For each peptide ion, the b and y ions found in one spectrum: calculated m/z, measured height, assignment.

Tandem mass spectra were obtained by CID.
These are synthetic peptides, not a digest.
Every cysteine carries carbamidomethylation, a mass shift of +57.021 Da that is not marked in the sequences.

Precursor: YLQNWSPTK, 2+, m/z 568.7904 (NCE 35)
-----
> 248.160	2 "y2+"
> 277.155	24 "b2+"
> 345.213	32 "y3+"
> 405.213	14 "b3+"
> 430.717	26 "y7++"
> 432.245	63 "y4+"
> 487.259	6 "y8++"
> 519.256	8 "b4+"
> 618.325	18 "y5+"
> 705.336	27 "b5+"
> 732.367	54 "y6+"
> 792.367	13 "b6+"
> 860.426	100 "y7+"
> 889.420	1 "b7+"
> 973.510	6 "y8+"
> 990.468	4 "b8+"
-----

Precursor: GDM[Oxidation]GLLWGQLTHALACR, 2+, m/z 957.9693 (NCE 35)
-----
> 335.150	5 "y2+"
> 406.187	21 "y3+"
> 490.197	5 "b5+"
> 519.271	21 "y4+"
> 590.308	32 "y5+"
> 603.281	11 "b6+"
> 656.833	11 "y11++"
> 713.375	26 "y12++"
> 727.367	42 "y6+"
> 769.917	11 "y13++"
> 789.360	21 "b7+"
> 790.898	5 "b15++"
> 798.427	21 "y14++"
> 828.414	47 "y7+"
> 846.381	5 "b8+"
> 871.945	89 "y15++"
> 929.459	11 "y16++"
> 941.499	42 "y8+"
> 1069.557	21 "y9+"
> 1087.524	11 "b10+"
> 1126.579	100 "y10+"
> 1312.658	74 "y11+"
> 1325.631	21 "b12+"
> 1396.668	16 "b13+"
> 1425.742	21 "y12+"
> 1509.752	11 "b14+"
> 1580.789	5 "b15+"
-----

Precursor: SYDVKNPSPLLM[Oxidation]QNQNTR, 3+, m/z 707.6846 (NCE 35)
-----
> 251.103	7 "b2+"
> 276.167	5 "y2+"
> 297.150	2 "b5++"
> 354.172	1 "b6++"
> 366.130	28 "b3+"
> 380.688	3 "y6++"
> 390.210	10 "y3+"
> 402.698	5 "b7++"
> 446.214	3 "b8++"
> 454.206	9 "y7++"
> 465.198	21 "b4+"
> 494.740	2 "b9++"
> 510.748	13 "y8++"
> 518.268	11 "y4+"
> 551.282	3 "b10++"
> 567.290	6 "y9++"
> 593.293	9 "b5+"
> 607.824	13 "b11++"
> 615.817	100 "y10++"
> 632.311	31 "y5+"
> 659.333	18 "y11++"
> 681.342	23 "b12++"
> 745.371	5 "b13++"
> 760.370	18 "y6+"
> 764.880	2 "y13++"
> 802.393	10 "b14++"
> 804.389	2 "b7+"
> 828.928	41 "y14++"
> 866.422	13 "b15++"
> 878.462	17 "y15++"
> 891.421	4 "b8+"
> 907.405	23 "y7+"
> 923.444	12 "b16++"
> 935.976	33 "y16++"
> 973.967	8 "b17++"
> 988.473	2 "b9+"
> 1020.489	9 "y8+"
> 1101.557	4 "b10+"
> 1133.573	3 "y9+"
> 1214.642	2 "b11+"
> 1230.626	3 "y10+"
> 1317.658	1 "y11+"
> 1414.711	2 "y12+"
-----

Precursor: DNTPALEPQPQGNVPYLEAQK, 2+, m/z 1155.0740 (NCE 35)
-----
> 346.208	2 "y3+"
> 475.251	5 "y4+"
> 588.335	4 "y5+"
> 612.299	3 "b6+"
> 672.351	3 "y12++"
> 741.341	13 "b7+"
> 751.398	2 "y6+"
> 784.907	8 "y14++"
> 848.451	68 "y7+"
> 849.428	36 "y15++"
> 905.970	3 "y16++"
> 947.520	8 "y8+"
> 966.453	12 "b9+"
> 990.015	35 "y18++"
> 1040.539	18 "y19++"
> 1061.563	3 "y9+"
> 1097.561	3 "y20++"
> 1118.584	11 "y10+"
> 1191.564	3 "b11+"
> 1248.585	1 "b12+"
> 1343.695	51 "y12+"
> 1362.628	3 "b13+"
> 1461.697	30 "b14+"
> 1471.754	1 "y13+"
> 1568.807	100 "y14+"
> 1697.849	17 "y15+"
> 1721.813	2 "b16+"
> 1810.933	3 "y16+"
> 1834.897	3 "b17+"
> 1963.940	3 "b18+"
-----

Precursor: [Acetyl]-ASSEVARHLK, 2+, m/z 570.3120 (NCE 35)
-----
> 201.087	7 "b2+"
> 260.197	14 "y2+"
> 288.119	3 "b3+"
> 312.701	17 "y5++"
> 362.235	11 "y6++"
> 372.188	9 "b7++"
> 397.256	18 "y3+"
> 417.162	14 "b4+"
> 426.756	19 "y7++"
> 440.717	100 "b8++"
> 470.272	38 "y8++"
> 497.259	50 "b9++"
> 513.788	62 "y9++"
> 516.230	71 "b5+"
> 553.357	72 "y4+"
> 587.267	6 "b6+"
> 624.394	34 "y5+"
> 723.462	29 "y6+"
> 743.368	35 "b7+"
> 852.505	6 "y7+"
> 880.427	53 "b8+"
> 939.537	5 "y8+"
> 993.511	29 "b9+"
> 1026.569	1 "y9+"
-----

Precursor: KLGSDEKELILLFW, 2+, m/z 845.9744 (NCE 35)
-----
> 352.166	22 "y2+"
> 465.250	3 "y3+"
> 500.769	2 "b9++"
> 501.267	7 "b5+"
> 557.311	8 "b10++"
> 578.334	4 "y4+"
> 613.853	28 "b11++"
> 630.309	23 "b6+"
> 670.395	35 "b12++"
> 691.418	2 "y5+"
> 725.385	2 "y12++"
> 743.929	100 "b13++"
> 758.404	6 "b7+"
> 781.927	2 "y13++"
> 804.502	2 "y6+"
> 887.447	5 "b8+"
> 1000.531	13 "b9+"
> 1061.639	3 "y8+"
> 1113.615	37 "b10+"
> 1190.682	5 "y9+"
> 1226.699	30 "b11+"
> 1339.783	35 "b12+"
> 1449.762	3 "y12+"
> 1486.852	2 "b13+"
> 1562.846	2 "y13+"
-----

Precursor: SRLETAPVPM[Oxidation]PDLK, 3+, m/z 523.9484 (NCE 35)
-----
> 236.642	1 "y4++"
> 244.140	4 "b2+"
> 260.197	5 "y2+"
> 329.680	10 "b6++"
> 357.224	2 "b3+"
> 358.686	95 "y6++"
> 375.224	1 "y3+"
> 378.206	38 "b7++"
> 408.220	2 "y7++"
> 427.740	98 "b8++"
> 456.747	100 "y8++"
> 472.277	6 "y4+"
> 476.267	4 "b9++"
> 486.267	21 "b4+"
> 492.265	10 "y9++"
> 542.789	4 "y10++"
> 587.315	2 "b5+"
> 598.311	2 "b11++"
> 619.312	3 "y5+"
> 655.824	3 "b12++"
> 658.352	50 "b6+"
> 663.852	31 "y12++"
> 712.366	8 "b13++"
> 716.365	99 "y6+"
> 815.433	2 "y7+"
> 854.473	48 "b8+"
> 912.486	9 "y8+"
-----

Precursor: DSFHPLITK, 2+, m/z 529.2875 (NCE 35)
-----
> 203.066	3 "b2+"
> 244.100	4 "b4++"
> 248.160	10 "y2+"
> 286.194	3 "y5++"
> 292.627	1 "b5++"
> 349.169	1 "b6++"
> 350.135	2 "b3+"
> 354.724	27 "y6++"
> 361.245	7 "y3+"
> 405.711	6 "b7++"
> 428.258	20 "y7++"
> 456.235	6 "b8++"
> 471.774	74 "y8++"
> 474.329	10 "y4+"
> 487.194	47 "b4+"
> 571.381	100 "y5+"
> 584.246	5 "b5+"
> 697.330	10 "b6+"
> 708.440	38 "y6+"
> 810.414	19 "b7+"
> 855.509	7 "y7+"
> 911.462	20 "b8+"
-----

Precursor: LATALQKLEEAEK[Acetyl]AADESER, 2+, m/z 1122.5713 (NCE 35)
-----
> 357.213	4 "b4+"
> 391.194	15 "y3+"
> 470.297	7 "b5+"
> 520.236	69 "y4+"
> 549.314	4 "b10++"
> 574.265	2 "y10++"
> 584.832	4 "b11++"
> 598.356	15 "b6+"
> 635.263	36 "y5+"
> 703.307	2 "y12++"
> 706.300	51 "y6+"
> 726.451	14 "b7+"
> 734.406	5 "b13++"
> 777.337	76 "y7+"
> 805.443	4 "b15++"
> 823.897	11 "y14++"
> 839.535	46 "b8+"
> 862.957	4 "b16++"
> 887.926	9 "y15++"
> 927.478	5 "b17++"
> 944.468	13 "y16++"
> 947.443	69 "y8+"
> 968.578	43 "b9+"
> 970.994	14 "b18++"
> 979.987	11 "y17++"
> 1030.511	42 "y18++"
> 1035.516	4 "b19++"
> 1066.029	8 "y19++"
> 1076.485	55 "y9+"
> 1097.620	38 "b10+"
> 1147.523	78 "y10+"
> 1168.657	24 "b11+"
> 1276.565	67 "y11+"
> 1297.700	18 "b12+"
> 1405.608	93 "y12+"
> 1467.805	34 "b13+"
> 1518.692	100 "y13+"
> 1538.842	29 "b14+"
> 1609.880	21 "b15+"
> 1646.787	56 "y14+"
> 1724.906	28 "b16+"
> 1774.845	14 "y15+"
> 1853.949	10 "b17+"
> 1887.929	4 "y16+"
-----

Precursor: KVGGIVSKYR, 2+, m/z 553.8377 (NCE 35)
-----
> 175.119	9 "y1+"
> 228.171	7 "b2+"
> 277.687	3 "b6++"
> 285.192	2 "b3+"
> 321.203	7 "b7++"
> 326.692	2 "y5++"
> 338.182	11 "y2+"
> 342.214	2 "b4+"
> 383.235	2 "y6++"
> 385.250	1 "b8++"
> 411.745	4 "y7++"
> 440.256	45 "y8++"
> 455.298	11 "b5+"
> 466.277	24 "y3+"
> 489.790	66 "y9++"
> 641.398	14 "b7+"
> 652.378	41 "y5+"
> 765.462	8 "y6+"
> 769.493	9 "b8+"
> 822.483	10 "y7+"
> 879.505	100 "y8+"
> 932.556	5 "b9+"
> 978.573	39 "y9+"
-----

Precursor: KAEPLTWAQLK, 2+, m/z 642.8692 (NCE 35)
-----
> 200.139	3 "b2+"
> 260.197	6 "y2+"
> 329.182	16 "b3+"
> 373.713	1 "y6++"
> 388.255	3 "y3+"
> 430.255	2 "y7++"
> 449.245	2 "b8++"
> 459.293	13 "y4+"
> 478.782	6 "y8++"
> 513.274	20 "b9++"
> 539.319	6 "b5+"
> 543.303	3 "y9++"
> 569.816	7 "b10++"
> 578.822	3 "y10++"
> 645.372	1 "y5+"
> 746.420	12 "y6+"
> 826.446	8 "b7+"
> 859.504	5 "y7+"
> 897.483	7 "b8+"
> 956.556	100 "y8+"
> 1025.542	15 "b9+"
> 1085.599	22 "y9+"
> 1138.625	19 "b10+"
> 1156.636	36 "y10+"
-----

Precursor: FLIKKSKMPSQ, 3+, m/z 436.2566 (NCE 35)
-----
> 147.076	12 "y1+"
> 234.108	9 "y2+"
> 261.160	25 "b2+"
> 315.721	4 "b5++"
> 331.161	7 "y3+"
> 339.168	2 "y6++"
> 374.244	3 "b3+"
> 403.215	5 "y7++"
> 423.284	4 "b7++"
> 462.202	4 "y4+"
> 467.263	11 "y8++"
> 488.804	8 "b8++"
> 502.339	2 "b4+"
> 523.805	92 "y9++"
> 537.331	11 "b9++"
> 580.847	100 "b10++"
> 590.297	21 "y5+"
> 630.434	5 "b5+"
> 677.329	7 "y6+"
> 717.466	1 "b6+"
> 805.424	7 "y7+"
-----

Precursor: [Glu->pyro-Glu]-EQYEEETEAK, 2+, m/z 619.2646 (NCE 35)
-----
> 218.150	13 "y2+"
> 240.098	17 "b2+"
> 347.193	11 "y3+"
> 353.666	4 "y6++"
> 403.161	36 "b3+"
> 418.188	2 "y7++"
> 448.240	57 "y4+"
> 499.719	36 "y8++"
> 532.204	58 "b4+"
> 563.749	4 "y9++"
> 577.283	69 "y5+"
> 661.246	32 "b5+"
> 706.325	100 "y6+"
> 790.289	32 "b6+"
> 835.368	43 "y7+"
> 891.337	18 "b7+"
> 998.431	23 "y8+"
> 1020.379	12 "b8+"
> 1091.416	17 "b9+"
-----